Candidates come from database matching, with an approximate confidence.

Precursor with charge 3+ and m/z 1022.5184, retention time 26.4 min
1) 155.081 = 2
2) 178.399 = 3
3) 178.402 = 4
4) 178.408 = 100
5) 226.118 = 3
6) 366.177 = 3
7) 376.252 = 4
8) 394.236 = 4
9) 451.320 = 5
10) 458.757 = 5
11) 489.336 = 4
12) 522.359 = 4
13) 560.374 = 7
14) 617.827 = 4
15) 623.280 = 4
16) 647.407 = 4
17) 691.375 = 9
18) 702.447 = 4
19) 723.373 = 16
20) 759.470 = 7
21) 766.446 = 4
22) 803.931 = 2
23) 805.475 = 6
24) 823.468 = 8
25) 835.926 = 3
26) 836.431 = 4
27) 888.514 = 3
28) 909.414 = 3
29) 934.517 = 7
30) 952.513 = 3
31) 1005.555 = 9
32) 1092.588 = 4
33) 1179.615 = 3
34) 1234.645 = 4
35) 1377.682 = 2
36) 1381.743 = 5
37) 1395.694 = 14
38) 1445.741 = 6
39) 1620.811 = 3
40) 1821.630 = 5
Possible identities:
1. [+304.2071]-ALASGTEASSTDPGAPGGPGGAEGPM[+15.9949]AK[+304.2071] 0.99
Calculated monoisotopic mass: 3064.5268 Da; Mass error: +2.1 ppm; Explained intensity: 57%; Bonds covered: 17 of 27; Order taken from the database: G5-T6, T11-D12, P13-A15, P16-G18, P19-A22, P25-M26
Ion assignments:
1) 155.081 = 2 internal-PG
2) 178.399 = 3 n/a
3) 178.402 = 4 n/a
4) 178.408 = 100 n/a
5) 226.118 = 3 internal-PGA
6) 366.177 = 3 internal-PGGPG
7) 376.252 = 4 b(1)
8) 394.236 = 4 n/a
9) 451.320 = 5 y(1)
10) 458.757 = 5 n/a
11) 489.336 = 4 b(2)
12) 522.359 = 4 y(2)
13) 560.374 = 7 b(3)
14) 617.827 = 4 y(10)(2+)
15) 623.280 = 4 n/a
16) 647.407 = 4 b(4)
17) 691.375 = 9 y(13)-CH4SO(2+)
18) 702.447 = 4 y(4)-CH4SO
19) 723.373 = 16 y(13)(2+)
20) 759.470 = 7 y(5)-CH4SO
21) 766.446 = 4 y(4)
22) 803.931 = 2 y(16)-CH4SO(2+)
23) 805.475 = 6 b(6)
24) 823.468 = 8 y(5)
25) 835.926 = 3 y(16)(2+)
26) 836.431 = 4 y(16)(2+)+i
27) 888.514 = 3 y(6)-CH4SO
28) 909.414 = 3 n/a
29) 934.517 = 7 b(7)
30) 952.513 = 3 y(6)
31) 1005.555 = 9 b(8)
32) 1092.588 = 4 b(9)
33) 1179.615 = 3 b(10)
34) 1234.645 = 4 y(10)
35) 1377.682 = 2 b(12)-H2O
36) 1381.743 = 5 y(13)-CH4SO
37) 1395.694 = 14 b(12)
38) 1445.741 = 6 y(13)
39) 1620.811 = 3 b(15)
40) 1821.630 = 5 n/a

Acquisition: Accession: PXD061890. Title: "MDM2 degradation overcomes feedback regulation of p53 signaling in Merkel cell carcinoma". The sample derives from Homo sapiens. Digestion: trypsin. Instrument and fragmentation method: Orbitrap Fusion Lumos, HCD.